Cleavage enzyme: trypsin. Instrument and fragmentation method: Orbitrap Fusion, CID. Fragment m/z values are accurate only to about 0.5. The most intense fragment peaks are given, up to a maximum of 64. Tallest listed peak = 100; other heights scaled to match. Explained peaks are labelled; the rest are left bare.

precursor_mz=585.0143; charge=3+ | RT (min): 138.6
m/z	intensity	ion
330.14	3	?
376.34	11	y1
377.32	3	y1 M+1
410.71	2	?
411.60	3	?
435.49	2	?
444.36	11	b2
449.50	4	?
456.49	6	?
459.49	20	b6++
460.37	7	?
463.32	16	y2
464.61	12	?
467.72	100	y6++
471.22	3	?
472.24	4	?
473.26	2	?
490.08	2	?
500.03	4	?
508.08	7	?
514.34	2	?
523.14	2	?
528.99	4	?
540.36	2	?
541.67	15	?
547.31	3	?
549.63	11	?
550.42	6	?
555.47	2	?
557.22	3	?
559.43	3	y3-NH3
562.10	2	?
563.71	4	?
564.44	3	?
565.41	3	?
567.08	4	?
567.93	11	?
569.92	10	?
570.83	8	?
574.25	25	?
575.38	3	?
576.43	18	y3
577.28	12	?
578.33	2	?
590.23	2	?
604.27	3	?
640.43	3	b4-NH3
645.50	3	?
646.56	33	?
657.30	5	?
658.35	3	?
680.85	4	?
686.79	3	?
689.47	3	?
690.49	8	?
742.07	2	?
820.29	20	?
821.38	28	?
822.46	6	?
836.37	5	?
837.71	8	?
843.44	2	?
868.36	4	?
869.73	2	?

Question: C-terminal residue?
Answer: Lysine (K)

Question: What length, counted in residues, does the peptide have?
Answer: 11 amino acid residues.

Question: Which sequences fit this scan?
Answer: [TMT6plex]-ITVNYPPYISK[TMT6plex]
Conf.: 0.99
Lower-ranked matches: nothing close

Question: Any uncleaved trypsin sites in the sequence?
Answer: No site was missed.